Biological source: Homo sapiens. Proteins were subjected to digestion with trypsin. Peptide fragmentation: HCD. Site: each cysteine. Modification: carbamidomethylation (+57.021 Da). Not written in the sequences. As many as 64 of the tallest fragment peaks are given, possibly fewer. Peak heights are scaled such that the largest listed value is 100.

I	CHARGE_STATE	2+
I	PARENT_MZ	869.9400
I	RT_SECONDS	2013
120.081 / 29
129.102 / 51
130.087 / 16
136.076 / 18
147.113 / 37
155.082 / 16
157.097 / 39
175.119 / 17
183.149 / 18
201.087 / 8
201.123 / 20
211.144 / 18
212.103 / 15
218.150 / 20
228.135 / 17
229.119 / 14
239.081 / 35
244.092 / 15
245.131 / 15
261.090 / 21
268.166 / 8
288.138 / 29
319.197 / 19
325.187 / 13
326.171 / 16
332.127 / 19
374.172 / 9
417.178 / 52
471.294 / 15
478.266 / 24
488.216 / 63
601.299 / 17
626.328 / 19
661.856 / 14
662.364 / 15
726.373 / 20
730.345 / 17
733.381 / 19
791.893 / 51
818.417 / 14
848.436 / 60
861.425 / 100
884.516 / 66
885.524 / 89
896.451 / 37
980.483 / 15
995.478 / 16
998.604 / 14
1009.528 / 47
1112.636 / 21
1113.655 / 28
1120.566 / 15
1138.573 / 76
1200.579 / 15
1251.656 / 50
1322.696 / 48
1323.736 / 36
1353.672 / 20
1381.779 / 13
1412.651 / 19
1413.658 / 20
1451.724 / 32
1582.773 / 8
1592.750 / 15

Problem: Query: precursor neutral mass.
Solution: Neutral mass: 1737.865 Da; formula: (m/z − 1.00728) × 2.

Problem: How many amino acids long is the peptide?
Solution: The peptide is 14 residues long.

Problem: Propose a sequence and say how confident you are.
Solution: (carb)-IMEAIELYREETAK
Estimated confidence: 0.99

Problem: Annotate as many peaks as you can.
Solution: 861.425 = precursor-NH3(2+) | 1138.573 = y9 | 488.216 = b4 | 417.178 = b3 | 791.893 = y13(2+) | 129.102 = a1 | 1251.656 = y10 | 1322.696 = y11 | 1009.528 = y8 | 157.097 = b1 | 896.451 = y7 | 147.113 = y1 | 1451.724 = y12 | 288.138 = b2 | 261.090 = int(ME) | 726.373 = y12(2+) | 218.150 = y2 | 201.123 = y2-NH3 | 319.197 = y3 | 733.381 = y6 | 626.328 = y10(2+) | 332.127 = int(MEA) | 136.076 = Y immonium | 601.299 = b5 | 730.345 = b6 | 130.087 = y1-NH3 | 1120.566 = y9-H2O | 1592.750 = b13 | 661.856 = y11(2+) | 1582.773 = y13 | 201.087 = int(EA)

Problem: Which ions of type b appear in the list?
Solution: b1, b2, b3, b4, b5, b6 and b13.

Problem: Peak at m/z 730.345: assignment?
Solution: At m/z 730.345 the ion is b6, which denotes the first 6 residues (IMEAIE), charge 1+.

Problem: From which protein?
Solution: WD repeat-containing protein 3 (WDR3, Q9UNX4), residues 760 to 773.